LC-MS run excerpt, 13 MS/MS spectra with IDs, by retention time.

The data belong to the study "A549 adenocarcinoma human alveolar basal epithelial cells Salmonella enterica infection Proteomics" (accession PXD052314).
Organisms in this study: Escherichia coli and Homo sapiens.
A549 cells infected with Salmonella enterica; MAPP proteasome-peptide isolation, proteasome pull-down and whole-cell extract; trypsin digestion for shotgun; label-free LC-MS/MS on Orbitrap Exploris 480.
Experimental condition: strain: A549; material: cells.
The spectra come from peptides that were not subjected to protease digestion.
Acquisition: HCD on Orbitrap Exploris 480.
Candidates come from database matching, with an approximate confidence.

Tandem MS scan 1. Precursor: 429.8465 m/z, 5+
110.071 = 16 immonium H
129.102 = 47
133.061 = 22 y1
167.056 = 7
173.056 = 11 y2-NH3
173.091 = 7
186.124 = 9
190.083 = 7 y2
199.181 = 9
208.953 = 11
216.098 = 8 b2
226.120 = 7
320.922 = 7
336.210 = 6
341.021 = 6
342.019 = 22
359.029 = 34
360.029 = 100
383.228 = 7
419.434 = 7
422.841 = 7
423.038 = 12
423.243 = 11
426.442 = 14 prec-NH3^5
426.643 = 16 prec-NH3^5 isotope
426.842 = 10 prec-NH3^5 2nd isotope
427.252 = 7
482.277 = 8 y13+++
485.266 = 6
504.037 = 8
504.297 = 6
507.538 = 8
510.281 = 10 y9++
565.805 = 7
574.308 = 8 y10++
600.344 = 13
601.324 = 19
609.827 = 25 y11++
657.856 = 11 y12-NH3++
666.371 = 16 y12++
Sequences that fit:
* TNKATGKLIAQGRHTKHLGN - 90%
Mods: none
Elemental formula: C91H157N33O27
Calculated monoisotopic mass: 2144.1927 Da
Backbone bonds with an ion: 8 of 19
Species: Homo sapiens

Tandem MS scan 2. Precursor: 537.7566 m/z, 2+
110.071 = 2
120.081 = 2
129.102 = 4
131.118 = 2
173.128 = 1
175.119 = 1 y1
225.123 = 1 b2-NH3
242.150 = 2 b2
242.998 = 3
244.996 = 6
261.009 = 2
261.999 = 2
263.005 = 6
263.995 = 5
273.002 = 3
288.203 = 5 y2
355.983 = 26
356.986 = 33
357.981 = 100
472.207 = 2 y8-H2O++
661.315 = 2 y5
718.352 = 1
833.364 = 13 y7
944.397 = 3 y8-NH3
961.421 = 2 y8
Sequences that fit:
* IQGDEEDLR - 90%
Mods: none
Elemental formula: C43H71N13O19
Calculated monoisotopic mass: 1073.4989 Da
Backbone bonds with an ion: 5 of 8
Species: Homo sapiens

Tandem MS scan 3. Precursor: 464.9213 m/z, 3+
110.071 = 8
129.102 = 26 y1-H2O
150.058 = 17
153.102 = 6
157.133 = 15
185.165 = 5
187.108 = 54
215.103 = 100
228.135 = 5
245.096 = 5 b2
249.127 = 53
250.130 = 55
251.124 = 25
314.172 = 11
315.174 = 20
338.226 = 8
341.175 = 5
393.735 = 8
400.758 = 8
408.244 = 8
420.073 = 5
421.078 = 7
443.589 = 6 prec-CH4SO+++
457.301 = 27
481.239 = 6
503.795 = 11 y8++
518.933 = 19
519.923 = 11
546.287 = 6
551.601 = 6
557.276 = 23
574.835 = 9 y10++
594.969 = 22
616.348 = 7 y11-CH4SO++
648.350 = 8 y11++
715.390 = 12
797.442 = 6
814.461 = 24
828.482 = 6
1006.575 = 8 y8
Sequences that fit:
* PM[+15.9949]AAPKVRFMTK - 90%
Mods: oxidation on M2
Elemental formula: C62H105N17O15S2
Calculated monoisotopic mass: 1391.7417 Da
Backbone bonds with an ion: 3 of 11

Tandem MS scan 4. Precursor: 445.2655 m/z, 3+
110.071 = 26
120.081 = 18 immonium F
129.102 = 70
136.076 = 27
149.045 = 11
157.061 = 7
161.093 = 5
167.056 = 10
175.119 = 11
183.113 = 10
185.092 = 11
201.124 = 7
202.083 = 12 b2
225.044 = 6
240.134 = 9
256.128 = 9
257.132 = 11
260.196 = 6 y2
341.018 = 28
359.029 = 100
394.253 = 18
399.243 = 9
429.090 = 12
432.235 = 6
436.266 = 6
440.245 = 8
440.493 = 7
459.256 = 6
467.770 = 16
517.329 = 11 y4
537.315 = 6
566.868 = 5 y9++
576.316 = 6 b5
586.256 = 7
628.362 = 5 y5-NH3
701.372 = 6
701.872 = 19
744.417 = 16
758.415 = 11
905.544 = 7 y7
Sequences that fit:
* SNVKFIQEKKL - 90%
Mods: none
Elemental formula: C61H104N16O17
Calculated monoisotopic mass: 1332.7765 Da
Backbone bonds with an ion: 5 of 10
Species: Homo sapiens

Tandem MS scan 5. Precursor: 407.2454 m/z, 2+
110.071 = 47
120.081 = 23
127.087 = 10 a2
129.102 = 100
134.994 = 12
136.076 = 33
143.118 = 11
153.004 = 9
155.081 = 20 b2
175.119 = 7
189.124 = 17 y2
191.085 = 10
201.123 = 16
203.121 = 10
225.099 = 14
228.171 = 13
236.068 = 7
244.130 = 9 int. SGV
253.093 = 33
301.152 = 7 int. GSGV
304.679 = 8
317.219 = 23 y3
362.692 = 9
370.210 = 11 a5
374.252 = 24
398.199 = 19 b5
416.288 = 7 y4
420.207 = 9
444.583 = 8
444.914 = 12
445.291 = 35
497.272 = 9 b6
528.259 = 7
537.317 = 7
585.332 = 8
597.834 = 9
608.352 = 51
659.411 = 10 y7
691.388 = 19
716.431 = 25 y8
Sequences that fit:
* PGSGVVKGL - 99%
Mods: none
Elemental formula: C36H64N10O11
Calculated monoisotopic mass: 812.4756 Da
Backbone bonds with an ion: 5 of 8
Species: Homo sapiens

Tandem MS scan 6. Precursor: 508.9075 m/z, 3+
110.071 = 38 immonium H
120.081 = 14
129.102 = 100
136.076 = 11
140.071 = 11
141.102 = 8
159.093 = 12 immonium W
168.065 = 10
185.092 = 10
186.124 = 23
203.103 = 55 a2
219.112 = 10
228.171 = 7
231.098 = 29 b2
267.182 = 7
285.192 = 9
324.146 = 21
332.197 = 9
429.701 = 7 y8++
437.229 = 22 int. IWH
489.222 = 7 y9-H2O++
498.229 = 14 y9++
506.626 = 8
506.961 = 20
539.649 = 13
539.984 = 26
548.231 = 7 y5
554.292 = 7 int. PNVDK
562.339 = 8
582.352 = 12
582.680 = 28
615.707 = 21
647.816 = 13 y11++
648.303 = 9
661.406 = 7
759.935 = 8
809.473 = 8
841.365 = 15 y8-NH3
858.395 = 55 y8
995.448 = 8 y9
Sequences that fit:
* TEIWHPNVDKNGD - 90%
Mods: none
Elemental formula: C66H97N19O23
Calculated monoisotopic mass: 1523.7005 Da
Backbone bonds with an ion: 4 of 12
Species: Homo sapiens

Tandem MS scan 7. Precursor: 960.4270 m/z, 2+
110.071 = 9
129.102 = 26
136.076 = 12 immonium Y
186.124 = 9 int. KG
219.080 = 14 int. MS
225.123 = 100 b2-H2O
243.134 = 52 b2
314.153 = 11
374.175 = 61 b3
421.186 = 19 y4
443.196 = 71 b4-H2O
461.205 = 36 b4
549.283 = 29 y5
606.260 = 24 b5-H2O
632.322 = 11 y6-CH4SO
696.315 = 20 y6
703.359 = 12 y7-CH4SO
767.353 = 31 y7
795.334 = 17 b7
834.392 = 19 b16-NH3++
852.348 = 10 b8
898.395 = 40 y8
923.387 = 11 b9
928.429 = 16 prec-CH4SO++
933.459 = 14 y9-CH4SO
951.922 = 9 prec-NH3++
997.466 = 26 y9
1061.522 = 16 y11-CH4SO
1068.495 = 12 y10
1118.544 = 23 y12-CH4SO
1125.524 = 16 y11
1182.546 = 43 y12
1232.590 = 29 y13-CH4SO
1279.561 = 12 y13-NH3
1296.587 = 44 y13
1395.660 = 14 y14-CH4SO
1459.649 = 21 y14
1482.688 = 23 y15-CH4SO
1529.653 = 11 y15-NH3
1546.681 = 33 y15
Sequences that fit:
* [+42.0106]-SIMSYNGGAVMAM[+15.9949]KGKNC - 99%
Mods: acetylation on the N-terminus and oxidation on M13
Elemental formula: C78H130N22O26S4
Calculated monoisotopic mass: 1918.8409 Da
Backbone bonds with an ion: 13 of 17
Species: Homo sapiens

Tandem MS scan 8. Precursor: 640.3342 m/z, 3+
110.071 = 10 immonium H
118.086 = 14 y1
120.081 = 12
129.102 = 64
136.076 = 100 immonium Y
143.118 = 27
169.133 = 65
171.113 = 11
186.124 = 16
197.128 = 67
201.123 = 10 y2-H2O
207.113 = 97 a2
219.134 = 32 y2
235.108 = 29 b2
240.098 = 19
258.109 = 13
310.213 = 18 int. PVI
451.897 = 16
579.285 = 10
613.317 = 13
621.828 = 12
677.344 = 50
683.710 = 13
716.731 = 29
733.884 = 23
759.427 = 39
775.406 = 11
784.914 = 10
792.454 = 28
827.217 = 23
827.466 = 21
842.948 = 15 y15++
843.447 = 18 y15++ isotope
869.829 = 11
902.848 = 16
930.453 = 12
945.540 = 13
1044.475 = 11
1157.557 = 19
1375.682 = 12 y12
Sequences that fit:
* YAPVISAEKAYHEQLTV - 90%
Mods: none
Elemental formula: C88H135N21O27
Calculated monoisotopic mass: 1917.9836 Da
Backbone bonds with an ion: 4 of 16
Species: Homo sapiens

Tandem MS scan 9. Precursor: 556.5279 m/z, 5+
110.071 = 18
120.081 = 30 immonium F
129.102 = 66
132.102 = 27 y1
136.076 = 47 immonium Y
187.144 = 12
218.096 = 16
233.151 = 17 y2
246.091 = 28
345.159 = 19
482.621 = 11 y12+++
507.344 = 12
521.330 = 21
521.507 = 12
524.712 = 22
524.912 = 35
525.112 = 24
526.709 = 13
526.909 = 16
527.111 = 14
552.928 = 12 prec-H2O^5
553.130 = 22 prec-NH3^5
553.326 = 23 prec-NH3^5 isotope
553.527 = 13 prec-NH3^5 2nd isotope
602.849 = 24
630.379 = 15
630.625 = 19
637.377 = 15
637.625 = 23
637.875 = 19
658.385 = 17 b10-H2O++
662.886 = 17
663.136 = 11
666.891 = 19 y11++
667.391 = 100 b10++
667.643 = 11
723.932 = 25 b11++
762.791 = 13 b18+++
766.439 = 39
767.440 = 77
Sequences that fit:
* RLKFRLNLYELKEGRQIKPYTL - 90%
Mods: none
Elemental formula: C129H212N36O32
Calculated monoisotopic mass: 2777.6068 Da
Backbone bonds with an ion: 5 of 21
Species: Homo sapiens

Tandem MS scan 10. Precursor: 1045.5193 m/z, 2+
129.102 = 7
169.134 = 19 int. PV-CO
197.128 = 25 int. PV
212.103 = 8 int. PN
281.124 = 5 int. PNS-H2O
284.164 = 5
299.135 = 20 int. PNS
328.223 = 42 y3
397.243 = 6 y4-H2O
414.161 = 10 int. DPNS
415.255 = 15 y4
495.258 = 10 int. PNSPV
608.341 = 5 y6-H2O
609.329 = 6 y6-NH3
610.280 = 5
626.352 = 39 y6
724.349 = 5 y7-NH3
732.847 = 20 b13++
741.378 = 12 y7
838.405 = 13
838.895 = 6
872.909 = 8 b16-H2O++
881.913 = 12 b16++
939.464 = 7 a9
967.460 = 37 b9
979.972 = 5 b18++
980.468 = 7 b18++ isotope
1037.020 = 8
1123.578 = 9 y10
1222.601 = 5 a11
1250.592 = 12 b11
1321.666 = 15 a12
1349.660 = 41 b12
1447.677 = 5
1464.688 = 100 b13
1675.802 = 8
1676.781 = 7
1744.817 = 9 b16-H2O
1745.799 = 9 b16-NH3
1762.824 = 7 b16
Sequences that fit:
* SALGSHREEPWVDPNSPVL - 90%
Mods: none
Elemental formula: C92H140N26O30
Calculated monoisotopic mass: 2089.0229 Da
Backbone bonds with an ion: 7 of 18

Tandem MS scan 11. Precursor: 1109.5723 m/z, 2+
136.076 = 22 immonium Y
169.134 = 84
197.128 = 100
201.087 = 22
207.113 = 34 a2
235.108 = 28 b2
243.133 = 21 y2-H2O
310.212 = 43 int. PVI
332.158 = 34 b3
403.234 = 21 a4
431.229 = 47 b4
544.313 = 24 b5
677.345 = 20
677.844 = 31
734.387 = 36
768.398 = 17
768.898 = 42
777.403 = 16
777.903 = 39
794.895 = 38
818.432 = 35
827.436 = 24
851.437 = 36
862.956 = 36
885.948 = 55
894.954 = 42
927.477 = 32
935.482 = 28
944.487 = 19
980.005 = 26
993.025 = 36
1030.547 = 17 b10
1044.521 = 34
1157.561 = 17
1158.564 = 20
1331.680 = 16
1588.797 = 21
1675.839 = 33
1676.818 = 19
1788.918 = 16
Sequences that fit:
* YAPVISAEKAYHEQLSVAEI - 90%
Mods: none
Elemental formula: C101H156N24O32
Calculated monoisotopic mass: 2217.1317 Da
Backbone bonds with an ion: 5 of 19

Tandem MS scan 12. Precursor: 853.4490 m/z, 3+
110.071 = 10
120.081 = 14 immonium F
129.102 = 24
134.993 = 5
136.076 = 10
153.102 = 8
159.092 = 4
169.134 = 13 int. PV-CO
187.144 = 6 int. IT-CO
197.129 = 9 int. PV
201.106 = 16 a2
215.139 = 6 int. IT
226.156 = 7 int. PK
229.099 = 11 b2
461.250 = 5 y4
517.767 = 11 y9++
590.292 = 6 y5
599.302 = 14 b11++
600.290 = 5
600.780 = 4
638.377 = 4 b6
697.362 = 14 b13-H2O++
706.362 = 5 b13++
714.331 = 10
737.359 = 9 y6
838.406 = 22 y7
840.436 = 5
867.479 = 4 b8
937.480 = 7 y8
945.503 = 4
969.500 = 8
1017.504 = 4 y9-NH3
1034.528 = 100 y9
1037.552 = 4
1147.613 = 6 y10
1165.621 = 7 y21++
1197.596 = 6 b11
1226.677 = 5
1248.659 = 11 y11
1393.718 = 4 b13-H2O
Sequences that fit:
* PMPKLATQSNEITIPVTFESRAQ - 99%
Mods: none
Elemental formula: C112H184N30O36S
Calculated monoisotopic mass: 2557.3210 Da
Backbone bonds with an ion: 12 of 22
Species: Homo sapiens

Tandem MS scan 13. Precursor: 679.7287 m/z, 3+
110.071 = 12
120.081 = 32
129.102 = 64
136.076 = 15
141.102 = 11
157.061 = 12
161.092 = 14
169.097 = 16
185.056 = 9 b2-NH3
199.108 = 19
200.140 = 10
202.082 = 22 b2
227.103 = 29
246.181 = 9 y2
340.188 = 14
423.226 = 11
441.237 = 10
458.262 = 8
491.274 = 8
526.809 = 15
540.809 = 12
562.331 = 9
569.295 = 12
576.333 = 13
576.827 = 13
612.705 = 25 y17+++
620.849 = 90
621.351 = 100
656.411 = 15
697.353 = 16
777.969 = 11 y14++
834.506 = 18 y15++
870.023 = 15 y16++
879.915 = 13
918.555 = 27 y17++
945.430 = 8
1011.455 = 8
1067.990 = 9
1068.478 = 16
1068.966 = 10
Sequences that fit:
* SNPALNDNLEKGLLKALKV - 90%
Mods: none
Elemental formula: C90H157N25O28
Calculated monoisotopic mass: 2036.1630 Da
Backbone bonds with an ion: 5 of 18
Species: Homo sapiens